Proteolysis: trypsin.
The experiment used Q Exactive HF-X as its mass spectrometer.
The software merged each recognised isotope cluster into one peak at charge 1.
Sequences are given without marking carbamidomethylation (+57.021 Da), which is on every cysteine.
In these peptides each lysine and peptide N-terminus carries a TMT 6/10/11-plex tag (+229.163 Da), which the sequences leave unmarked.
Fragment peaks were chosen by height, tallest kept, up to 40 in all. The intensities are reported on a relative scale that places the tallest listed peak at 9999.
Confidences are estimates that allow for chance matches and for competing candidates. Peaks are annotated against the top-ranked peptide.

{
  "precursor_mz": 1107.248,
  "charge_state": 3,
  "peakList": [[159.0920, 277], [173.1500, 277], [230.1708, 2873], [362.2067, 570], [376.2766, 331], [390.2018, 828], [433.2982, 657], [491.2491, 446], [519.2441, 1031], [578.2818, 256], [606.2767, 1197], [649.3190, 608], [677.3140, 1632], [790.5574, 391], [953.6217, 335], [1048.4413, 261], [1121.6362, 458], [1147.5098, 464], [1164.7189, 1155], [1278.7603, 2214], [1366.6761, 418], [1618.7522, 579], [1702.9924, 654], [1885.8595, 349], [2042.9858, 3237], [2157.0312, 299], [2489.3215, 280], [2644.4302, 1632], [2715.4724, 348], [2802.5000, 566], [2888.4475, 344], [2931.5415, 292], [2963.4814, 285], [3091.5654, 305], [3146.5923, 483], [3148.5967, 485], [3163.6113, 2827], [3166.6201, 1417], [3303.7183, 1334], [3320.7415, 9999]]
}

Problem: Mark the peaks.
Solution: cleaved tag at 230.1708, y7 at 1278.7603, b4 at 677.3140, b3 at 606.2767, y6 at 1164.7189, b2 at 519.2441, b1 at 390.2018, y2 at 433.2982, y11 at 1702.9924, a4 at 649.3190, a1 at 362.2067, b9 at 1147.5098, a2 at 491.2491, y3 at 790.5574, y4 at 953.6217, y1 at 376.2766, W immonium at 159.0920, b8 at 1048.4413, a3 at 578.2818

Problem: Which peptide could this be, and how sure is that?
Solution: CESAPGCGVWQRPVIDNPNYKGK [99%]